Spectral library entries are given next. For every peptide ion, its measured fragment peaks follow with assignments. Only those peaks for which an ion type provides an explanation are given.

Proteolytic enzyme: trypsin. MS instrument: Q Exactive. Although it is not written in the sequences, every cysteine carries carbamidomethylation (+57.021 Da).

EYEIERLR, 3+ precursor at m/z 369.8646
102.055  9 "a1", 112.087  8 "Imm-R-NH3",
136.075  100 "Imm-Y", 158.093  4 "y1-NH3",
175.119  38 "y1", 222.655  10 "y3^2",
265.117  16 "a2", 287.176  7 "y4^2",
293.112  7 "b2", 427.276  6 "y3-NH3",
556.319  5 "y4-NH3"
Certainty: 90%